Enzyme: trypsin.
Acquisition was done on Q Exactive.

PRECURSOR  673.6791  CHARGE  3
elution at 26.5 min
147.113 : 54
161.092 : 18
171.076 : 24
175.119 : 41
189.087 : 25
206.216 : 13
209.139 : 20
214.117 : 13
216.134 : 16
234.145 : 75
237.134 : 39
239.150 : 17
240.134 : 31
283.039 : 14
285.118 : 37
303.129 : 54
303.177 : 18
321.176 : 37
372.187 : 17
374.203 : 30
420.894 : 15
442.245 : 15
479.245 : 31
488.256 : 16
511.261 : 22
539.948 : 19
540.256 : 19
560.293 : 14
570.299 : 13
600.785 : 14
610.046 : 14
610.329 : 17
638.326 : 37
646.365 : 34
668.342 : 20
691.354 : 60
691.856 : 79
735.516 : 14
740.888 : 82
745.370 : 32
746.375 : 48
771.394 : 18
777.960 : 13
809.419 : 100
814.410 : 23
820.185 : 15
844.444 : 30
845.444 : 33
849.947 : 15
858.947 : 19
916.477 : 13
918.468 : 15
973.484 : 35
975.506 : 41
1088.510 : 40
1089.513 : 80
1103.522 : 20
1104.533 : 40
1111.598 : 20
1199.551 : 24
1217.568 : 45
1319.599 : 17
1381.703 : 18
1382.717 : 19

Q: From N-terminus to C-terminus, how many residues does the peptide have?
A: Length: 20 residues.

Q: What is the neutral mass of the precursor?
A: Take the m/z, subtract 1.00728, multiply what remains by 3, and you get 2018.015 Da.

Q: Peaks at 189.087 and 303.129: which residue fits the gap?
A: The gap is 114.042, which matches asparagine (N), residue mass 114.043.

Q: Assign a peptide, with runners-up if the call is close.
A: STNVHVYSRPGASAISASSK (confidence 0.99)

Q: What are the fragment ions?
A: 147.113 [y1]; 161.092 [y3(2+)]; 171.076 [b2-H2O]; 189.087 [b2]; 209.139 [internal-VH-CO]; 214.117 [internal-NV]; 216.134 [y2-H2O]; 234.145 [y2]; 237.134 [internal-VH]; 285.118 [b3-H2O]; 303.129 [b3]; 321.176 [y3]; 374.203 [y4-H2O]; 479.245 [y5]; 488.256 [y11(2+)]; 610.329 [a6]; 638.326 [b6]; 691.354 [y14(2+)]; 691.856 [y14(2+) M+1]; 740.888 [y15(2+)]; 809.419 [y16(2+)]; 814.410 [b16(2+)]; 858.947 [y17(2+)]; 975.506 [y11]; 1381.703 [y14]; 1382.717 [y14 M+1]

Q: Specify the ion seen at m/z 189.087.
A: m/z 189.087 corresponds to b2, i.e. the first 2 residues (ST), charge 1+.

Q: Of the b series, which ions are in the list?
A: b2, b3, b6 and b16.

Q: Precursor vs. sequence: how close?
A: That is an error of -1.3 ppm, since the calculated m/z is 673.6800.